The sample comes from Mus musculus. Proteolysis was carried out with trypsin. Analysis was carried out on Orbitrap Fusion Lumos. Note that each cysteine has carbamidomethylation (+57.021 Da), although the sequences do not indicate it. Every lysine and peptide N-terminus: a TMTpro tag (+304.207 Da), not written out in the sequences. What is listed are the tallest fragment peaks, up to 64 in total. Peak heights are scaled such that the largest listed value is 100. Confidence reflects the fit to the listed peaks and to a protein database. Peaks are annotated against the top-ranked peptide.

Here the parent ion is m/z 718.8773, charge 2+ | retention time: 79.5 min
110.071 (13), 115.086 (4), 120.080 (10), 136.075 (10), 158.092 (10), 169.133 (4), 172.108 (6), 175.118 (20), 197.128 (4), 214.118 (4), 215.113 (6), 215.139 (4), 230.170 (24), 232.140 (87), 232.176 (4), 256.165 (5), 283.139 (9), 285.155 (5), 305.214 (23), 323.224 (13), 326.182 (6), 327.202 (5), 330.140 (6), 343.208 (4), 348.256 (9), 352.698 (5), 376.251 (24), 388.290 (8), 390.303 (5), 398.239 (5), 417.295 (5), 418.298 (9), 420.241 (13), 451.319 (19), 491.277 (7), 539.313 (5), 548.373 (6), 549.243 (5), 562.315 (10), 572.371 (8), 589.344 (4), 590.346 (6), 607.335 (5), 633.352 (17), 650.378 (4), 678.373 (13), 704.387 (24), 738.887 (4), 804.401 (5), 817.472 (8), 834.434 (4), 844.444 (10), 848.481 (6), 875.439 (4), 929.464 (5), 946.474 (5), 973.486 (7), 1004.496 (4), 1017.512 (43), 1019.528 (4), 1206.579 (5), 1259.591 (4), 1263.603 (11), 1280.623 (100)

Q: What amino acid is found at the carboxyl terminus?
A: That is arginine (R).

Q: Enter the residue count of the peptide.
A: A total of 12 residues.

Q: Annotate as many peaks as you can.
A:
175.12  y1 +R
232.14  y2 +G
549.24  y5 +AMN(deam)
804.40  y8 +ALA
875.44  y9 +A
946.47  y10 +A
1017.51  y11 +A
420.24  b1 +D
491.28  b2 +A
562.32  b3 +A
633.35  b4 +A
704.39  b5 +A
817.47  b6 +L
158.09  y1-NH3
215.11  y2-NH3
330.14  y3-NH3
214.12  internal AAA
256.17  internal AAL
285.16  internal AAAA
327.20  internal AAAL
305.21  cleaved tag

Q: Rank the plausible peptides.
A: DAAAALAAMN(deam)GR
Assignment confidence: 0.99

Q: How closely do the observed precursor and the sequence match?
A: Since the calculated m/z is 718.8780, the error works out to -0.9 ppm.